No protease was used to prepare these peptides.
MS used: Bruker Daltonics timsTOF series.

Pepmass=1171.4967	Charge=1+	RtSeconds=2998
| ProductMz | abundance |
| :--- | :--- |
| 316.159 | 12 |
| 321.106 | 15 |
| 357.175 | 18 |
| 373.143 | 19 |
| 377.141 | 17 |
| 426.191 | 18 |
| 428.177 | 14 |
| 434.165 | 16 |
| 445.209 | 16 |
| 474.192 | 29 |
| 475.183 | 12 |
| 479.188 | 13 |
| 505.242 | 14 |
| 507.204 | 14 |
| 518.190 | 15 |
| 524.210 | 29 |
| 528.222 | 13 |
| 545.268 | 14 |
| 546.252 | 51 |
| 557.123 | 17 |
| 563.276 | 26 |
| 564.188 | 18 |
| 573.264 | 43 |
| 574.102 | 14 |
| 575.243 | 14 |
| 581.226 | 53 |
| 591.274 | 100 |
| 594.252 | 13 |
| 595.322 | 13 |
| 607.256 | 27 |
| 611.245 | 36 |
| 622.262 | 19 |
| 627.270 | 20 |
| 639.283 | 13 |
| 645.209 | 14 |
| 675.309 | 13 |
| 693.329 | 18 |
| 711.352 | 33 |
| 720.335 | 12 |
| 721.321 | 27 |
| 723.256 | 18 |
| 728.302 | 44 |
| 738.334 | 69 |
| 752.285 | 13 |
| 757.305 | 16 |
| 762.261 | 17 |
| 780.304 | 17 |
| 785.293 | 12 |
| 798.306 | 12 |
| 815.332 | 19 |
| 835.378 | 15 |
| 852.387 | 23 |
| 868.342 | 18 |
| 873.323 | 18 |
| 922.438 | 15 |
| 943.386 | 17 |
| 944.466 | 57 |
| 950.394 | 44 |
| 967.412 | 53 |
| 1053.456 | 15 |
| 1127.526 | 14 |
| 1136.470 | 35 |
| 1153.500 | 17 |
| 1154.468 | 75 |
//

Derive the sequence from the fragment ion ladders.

Precursor m/z 1171.4967, charge 1+, neutral mass 1170.489 Da.

y series from the C-terminal end, starting value H2O + H+ (19.018):
y? 434.165: +415.147 = a gap of unknown composition
y? 581.226: +147.061 = F
y? 728.302: +147.076 = F
y? 815.332: +87.030 = S
y? 943.386: +128.054 = Q
Intact peptide (MH+) less the final y ion: 228.11 = a gap that fits D + L/I, or E + V, or M + P (order open)

Beginning at a proton (1.007), read the b ions from the N-terminus:
b? 357.175: +356.168 = a gap of unknown composition
b? 591.274: +234.099 = a gap that fits A + Y, or F + S, or H + P (order open)
b? 738.334: +147.060 = F
b? 852.387: +114.053 = N
b? 967.412: +115.025 = D
Taking water and the last b ion from MH+ leaves 186.07 = W

These singly charged ions give only part of the sequence: [gap 228.11]QSFFNDW.

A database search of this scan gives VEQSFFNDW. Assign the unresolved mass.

VE weighs 228.111, for the gap of 228.11.
Calculated mass 1170.498 Da; observed 1170.489 Da.

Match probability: 99%
Fragment assignments:
m/z 434.165: y3
m/z 581.226: y4
m/z 728.302: y5
m/z 815.332: y6
m/z 943.386: y7
m/z 357.175: b3
m/z 591.274: b5
m/z 738.334: b6
m/z 852.387: b7
m/z 967.412: b8
m/z 798.306: y6-NH3
m/z 426.191: b4-H2O
m/z 573.264: b5-H2O
m/z 720.335: b6-H2O
m/z 721.321: b6-NH3
m/z 950.394: b8-NH3
m/z 563.276: a5
m/z 1153.500: prec-H2O
m/z 1154.468: prec-NH3
m/z 377.141: FND internal
m/z 524.210: FFND internal